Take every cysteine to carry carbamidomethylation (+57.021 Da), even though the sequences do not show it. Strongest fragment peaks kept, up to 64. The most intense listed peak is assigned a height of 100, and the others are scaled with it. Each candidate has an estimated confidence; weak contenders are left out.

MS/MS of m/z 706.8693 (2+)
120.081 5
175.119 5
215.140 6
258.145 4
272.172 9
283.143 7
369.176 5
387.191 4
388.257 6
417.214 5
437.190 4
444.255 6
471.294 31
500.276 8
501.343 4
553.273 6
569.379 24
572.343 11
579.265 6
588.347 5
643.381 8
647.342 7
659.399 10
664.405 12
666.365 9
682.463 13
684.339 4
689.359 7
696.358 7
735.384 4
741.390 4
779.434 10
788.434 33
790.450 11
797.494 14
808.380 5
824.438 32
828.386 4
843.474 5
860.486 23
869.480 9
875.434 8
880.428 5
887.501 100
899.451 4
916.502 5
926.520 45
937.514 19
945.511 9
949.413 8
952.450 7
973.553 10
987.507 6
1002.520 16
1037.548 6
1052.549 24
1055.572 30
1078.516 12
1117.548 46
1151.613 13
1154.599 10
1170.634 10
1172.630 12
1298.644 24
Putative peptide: IDEEEDIPLIAR
Chance of being right: 0.99
Modified residues: none | Error: +3.2 ppm | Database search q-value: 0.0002 | Protein: Putative transmembrane protein (BN1205_025230, V4Z655) | Residues: 750-761 | Taxon: Toxoplasma gondii | Observed mass: 1411.724 Da | Order not fixed by the main ion series: I1-E3, P8-A11
Peak identities:
175.119,y1
569.379,y5
682.463,y6
797.494,y7
926.520,y8
1055.572,y9
Likely also present: LGSTDLCYIAAVK, 2+, precursor 705.87. Ions: b3 258.145, y4 388.257, y5 501.343, y6 664.405, y7 824.438, y8 937.514, y9 1052.549

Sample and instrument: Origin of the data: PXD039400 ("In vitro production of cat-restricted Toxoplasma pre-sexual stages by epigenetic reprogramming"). The study's record names Homo sapiens and Toxoplasma gondii RH. Sample conditions: strain: RH AP2XII-1 mAID / AP2XI-2 mAID; material: infected human foreskin fibroblast cells; genotype: AP2XII-1 and AP2XI-2 conditional double knockdown (auxin-inducible degron); treatment: indole-3-acetic acid (AP2 depletion); time: 48 h; medium: DMEM with 10% fetal bovine serum. Digestion: trypsin. Data acquired on Q Exactive HF.